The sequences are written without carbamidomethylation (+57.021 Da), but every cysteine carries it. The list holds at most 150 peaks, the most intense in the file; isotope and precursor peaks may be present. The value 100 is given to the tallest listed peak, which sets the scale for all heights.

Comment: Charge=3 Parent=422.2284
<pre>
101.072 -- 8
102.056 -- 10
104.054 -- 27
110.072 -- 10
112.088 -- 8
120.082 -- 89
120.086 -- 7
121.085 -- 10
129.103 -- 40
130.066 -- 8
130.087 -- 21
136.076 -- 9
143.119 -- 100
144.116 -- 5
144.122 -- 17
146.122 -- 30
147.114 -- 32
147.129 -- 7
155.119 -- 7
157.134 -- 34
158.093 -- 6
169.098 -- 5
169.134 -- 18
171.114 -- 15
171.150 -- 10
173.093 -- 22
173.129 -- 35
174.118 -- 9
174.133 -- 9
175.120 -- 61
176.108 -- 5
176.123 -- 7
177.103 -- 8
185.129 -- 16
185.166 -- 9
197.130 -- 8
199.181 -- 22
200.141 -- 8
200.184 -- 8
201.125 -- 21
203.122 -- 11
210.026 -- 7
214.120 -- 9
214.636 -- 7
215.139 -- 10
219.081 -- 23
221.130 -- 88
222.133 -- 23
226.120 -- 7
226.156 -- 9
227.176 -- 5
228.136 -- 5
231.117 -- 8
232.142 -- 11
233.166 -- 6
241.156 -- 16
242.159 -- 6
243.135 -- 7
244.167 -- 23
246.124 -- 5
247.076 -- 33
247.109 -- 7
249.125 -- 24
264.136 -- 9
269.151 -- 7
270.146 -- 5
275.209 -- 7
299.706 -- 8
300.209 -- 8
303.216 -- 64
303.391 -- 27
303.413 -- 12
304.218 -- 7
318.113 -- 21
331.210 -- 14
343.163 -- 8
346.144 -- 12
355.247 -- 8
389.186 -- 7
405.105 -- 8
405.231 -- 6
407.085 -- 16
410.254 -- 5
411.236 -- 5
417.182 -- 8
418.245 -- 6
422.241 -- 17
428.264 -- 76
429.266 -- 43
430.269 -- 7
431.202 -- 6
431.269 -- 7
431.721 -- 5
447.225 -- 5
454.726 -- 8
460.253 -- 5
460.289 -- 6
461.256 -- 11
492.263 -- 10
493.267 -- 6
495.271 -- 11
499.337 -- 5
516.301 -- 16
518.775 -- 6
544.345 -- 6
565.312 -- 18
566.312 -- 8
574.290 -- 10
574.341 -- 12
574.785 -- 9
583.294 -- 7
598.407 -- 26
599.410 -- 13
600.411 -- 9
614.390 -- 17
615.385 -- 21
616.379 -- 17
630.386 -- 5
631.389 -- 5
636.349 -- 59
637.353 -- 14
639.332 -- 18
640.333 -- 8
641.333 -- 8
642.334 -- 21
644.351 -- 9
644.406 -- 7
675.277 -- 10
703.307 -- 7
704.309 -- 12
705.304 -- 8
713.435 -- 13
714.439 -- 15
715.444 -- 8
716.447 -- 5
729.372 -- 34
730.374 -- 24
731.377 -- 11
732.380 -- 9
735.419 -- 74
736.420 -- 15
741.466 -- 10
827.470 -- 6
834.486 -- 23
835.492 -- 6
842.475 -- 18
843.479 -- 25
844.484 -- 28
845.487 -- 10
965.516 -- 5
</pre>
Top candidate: LADMVVAFDKR
Confidence: 90%
Mods: none | Chemical formula: C56H93N15O16S | Precursor mass error: -0.9 ppm | Matched intensity: 25% | Backbone bonds with an ion: 8 of 10
Peak assignments: y1 175.12, y2 303.22, y3 418.25, y4 565.31, y5 636.35, y6 735.42, y7 834.49, b2 185.13, b4 431.20, y1-NH3 158.09, a2 157.13, int(ADM) 318.11, int(DMV) 346.14, int(ADMV) 417.18, immonium M 104.05, immonium R-NH3 112.09, immonium F 120.08, immonium F iso1 121.09, y1 iso1 176.12, y2 iso1 304.22, y4 iso1 566.31, y5 iso1 637.35, y6 iso1 736.42, y7 iso1 835.49
Likely co-fragmented peptide: GITFEDVRVPK (3+, m/z 420.91): y1 147.11, b2 171.11, y2 244.17, y4 499.34, y5 598.41, y6 713.44, y7 842.48

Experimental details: The sample under study is from Drosophila melanogaster. The proteins had been digested by trypsin. The spectra were recorded with HCD fragmentation.